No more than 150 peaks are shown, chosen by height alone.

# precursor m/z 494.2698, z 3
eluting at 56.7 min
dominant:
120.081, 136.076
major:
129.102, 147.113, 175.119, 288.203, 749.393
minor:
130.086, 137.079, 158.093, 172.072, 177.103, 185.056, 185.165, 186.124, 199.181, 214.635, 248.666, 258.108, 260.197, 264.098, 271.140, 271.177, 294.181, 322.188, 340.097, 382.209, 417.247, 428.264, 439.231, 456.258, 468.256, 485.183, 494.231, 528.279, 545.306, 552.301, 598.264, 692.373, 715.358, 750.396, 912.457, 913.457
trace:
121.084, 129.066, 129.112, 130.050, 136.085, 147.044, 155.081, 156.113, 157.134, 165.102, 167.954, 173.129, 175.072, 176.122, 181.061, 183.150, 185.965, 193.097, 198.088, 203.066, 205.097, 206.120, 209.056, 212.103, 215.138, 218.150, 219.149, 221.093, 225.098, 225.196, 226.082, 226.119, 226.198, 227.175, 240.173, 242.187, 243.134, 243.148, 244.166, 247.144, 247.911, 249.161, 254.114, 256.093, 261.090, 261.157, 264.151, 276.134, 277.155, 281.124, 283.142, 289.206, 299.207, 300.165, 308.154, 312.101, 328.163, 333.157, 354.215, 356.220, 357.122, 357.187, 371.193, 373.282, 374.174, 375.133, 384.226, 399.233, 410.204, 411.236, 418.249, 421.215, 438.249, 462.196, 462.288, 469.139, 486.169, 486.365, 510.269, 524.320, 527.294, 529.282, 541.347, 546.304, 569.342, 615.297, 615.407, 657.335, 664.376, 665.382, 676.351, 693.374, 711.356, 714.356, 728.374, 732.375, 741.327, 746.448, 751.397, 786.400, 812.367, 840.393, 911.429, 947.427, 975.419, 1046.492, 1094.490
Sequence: GKNGVIYGFQELR (prob. 0.99)
Elemental formula: C67H105N19O19
Theoretical neutral mass: 1479.7834 Da
Matched intensity: 58%
Bonds covered: 11 of 12
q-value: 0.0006
Protein: Alcohol dehydrogenase, iron-containing (TDE_1915, Q73LF0)
Residues: 367-379
Organism: Treponema denticola
Order not fixed by the main ion series: G1-K2
Fragment ions:
175.119 → y1+
288.203 → y2+
417.247 → y3+
545.306 → y4+
692.373 → y5+
749.393 → y6+
912.457 → y7+
186.124 → b2+
300.165 → b3+
357.187 → b4+
456.258 → b5+
569.342 → b6+
158.093 → y1-NH3+
271.177 → y2-NH3+
399.233 → y3-H2O+
527.294 → y4-H2O+
528.279 → y4-NH3+
264.151 → y4-H2O++
732.375 → y6-NH3+
283.142 → b3-NH3+
438.249 → b5-H2O+
439.231 → b5-NH3+
428.264 → a5+
541.347 → a6+
172.072 → int NG
177.103 → int GF-CO
193.097 → int YG-CO
205.097 → int GF
215.138 → int EL-CO
221.093 → int YG
243.134 → int EL
249.161 → int IY-CO
258.108 → int QE
271.140 → int NGV
276.134 → int FQ
277.155 → int IY
333.157 → int GFQ
371.193 → int QEL
384.226 → int NGVI
462.196 → int GFQE
120.081 → imm F
129.112 → imm R
136.076 → imm Y
121.084 → imm F isotope
137.079 → imm Y isotope
176.122 → y1+ isotope
289.206 → y2+ isotope
418.249 → y3+ isotope
529.282 → y4-NH3+ isotope
546.304 → y4+ isotope
693.374 → y5+ isotope
750.396 → y6+ isotope
751.397 → y6+ 2nd isotope
913.457 → y7+ isotope
Probable second peptide in the scan: QNMELILK/2 at m/z 494.78, with y1+ 147.113, y2+ 260.197, y3+ 373.282, y4+ 486.365, y5+ 615.407, y6+ 746.448

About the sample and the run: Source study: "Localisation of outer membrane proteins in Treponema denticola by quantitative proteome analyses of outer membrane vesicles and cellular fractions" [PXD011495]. Sample species: Treponema denticola ATCC 35405. Sample conditions: strain: ATCC 35405. The sample was digested using trypsin. Measured on Q Exactive (HCD).